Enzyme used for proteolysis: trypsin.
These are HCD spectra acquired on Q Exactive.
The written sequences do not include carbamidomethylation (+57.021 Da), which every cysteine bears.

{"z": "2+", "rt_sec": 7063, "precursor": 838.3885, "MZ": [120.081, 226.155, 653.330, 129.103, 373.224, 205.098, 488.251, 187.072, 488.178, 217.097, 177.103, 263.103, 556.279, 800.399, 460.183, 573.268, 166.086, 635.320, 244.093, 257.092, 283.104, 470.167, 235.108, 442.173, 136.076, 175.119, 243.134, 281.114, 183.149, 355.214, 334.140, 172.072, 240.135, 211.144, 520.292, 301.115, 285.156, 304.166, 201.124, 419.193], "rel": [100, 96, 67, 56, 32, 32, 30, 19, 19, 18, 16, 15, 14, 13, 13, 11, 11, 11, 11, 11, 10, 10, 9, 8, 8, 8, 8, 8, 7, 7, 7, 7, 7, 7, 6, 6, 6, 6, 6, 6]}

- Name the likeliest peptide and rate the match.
  FGEGNLEEFPKFDF
Reliability: confident

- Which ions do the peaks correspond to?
  120.081 imm(F), 226.155 internal PK, 653.330 y5, 373.224 internal FPK, 205.098 b2, 488.251 internal PKFD, 187.072 internal GE, 488.178 b5-NH3, 177.103 a2, 263.103 y2-H2O, 556.279 y4, 800.399 y6, 166.086 y1, 635.320 y5-H2O, 244.093 internal GEG, 283.104 internal EGN-H2O, 243.134 internal LE, 281.114 y2, 334.140 b3, 172.072 internal GN, 520.292 internal FPKF, 301.115 internal EGN, 285.156 internal GNL

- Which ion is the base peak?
  At m/z 120.081: imm(F), corresponding to the immonium ion of phenylalanine.

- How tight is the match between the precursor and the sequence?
  Error +3.5 ppm vs. calculated m/z 838.3856.

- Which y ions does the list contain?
  y1, y2, y4, y5 and y6.